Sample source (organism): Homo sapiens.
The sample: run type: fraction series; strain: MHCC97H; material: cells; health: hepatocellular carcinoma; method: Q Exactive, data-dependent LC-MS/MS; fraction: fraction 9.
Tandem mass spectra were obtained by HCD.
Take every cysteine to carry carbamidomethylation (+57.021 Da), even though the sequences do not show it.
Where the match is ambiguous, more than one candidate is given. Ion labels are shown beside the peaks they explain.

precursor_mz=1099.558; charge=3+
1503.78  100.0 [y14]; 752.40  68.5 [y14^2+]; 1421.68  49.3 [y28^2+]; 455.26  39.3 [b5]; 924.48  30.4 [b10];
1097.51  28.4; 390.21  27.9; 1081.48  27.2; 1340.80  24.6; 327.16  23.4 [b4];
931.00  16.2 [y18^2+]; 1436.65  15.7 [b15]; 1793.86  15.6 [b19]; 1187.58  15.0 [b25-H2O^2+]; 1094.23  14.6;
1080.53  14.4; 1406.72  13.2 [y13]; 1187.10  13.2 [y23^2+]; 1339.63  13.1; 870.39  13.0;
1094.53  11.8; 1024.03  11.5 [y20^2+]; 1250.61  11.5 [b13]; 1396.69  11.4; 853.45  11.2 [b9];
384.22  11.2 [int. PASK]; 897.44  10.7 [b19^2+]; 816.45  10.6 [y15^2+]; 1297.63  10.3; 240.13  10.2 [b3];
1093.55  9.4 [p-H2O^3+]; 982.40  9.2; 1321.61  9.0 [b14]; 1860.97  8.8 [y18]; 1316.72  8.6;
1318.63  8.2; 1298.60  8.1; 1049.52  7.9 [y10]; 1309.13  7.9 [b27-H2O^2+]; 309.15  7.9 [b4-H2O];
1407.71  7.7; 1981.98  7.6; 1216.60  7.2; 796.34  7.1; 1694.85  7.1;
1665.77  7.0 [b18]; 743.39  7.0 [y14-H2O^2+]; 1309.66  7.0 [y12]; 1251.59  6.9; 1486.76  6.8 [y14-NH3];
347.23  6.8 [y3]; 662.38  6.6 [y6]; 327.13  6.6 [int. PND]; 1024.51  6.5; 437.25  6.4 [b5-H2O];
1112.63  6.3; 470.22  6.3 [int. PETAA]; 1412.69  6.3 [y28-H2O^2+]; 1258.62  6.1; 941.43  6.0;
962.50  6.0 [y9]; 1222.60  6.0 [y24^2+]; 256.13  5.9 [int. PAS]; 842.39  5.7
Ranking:
  APASKPETAAPNDAN[Deamidated]GTAKPPFLSGENPFATVK, fairly high
Calculated mass: 3295.6361 Da; Bonds covered: 16 of 32; Protein match: BAR/IMD domain-containing adapter protein 2-like 1 (BAIAP2L1, Q9UHR4); Measured neutral mass: 3295.652 Da; Order not fixed by the main ion series: A1-A3, P6-A9, P11-D13, G16-A18, F22-L23, G25-N27, P28-A30, T31-K33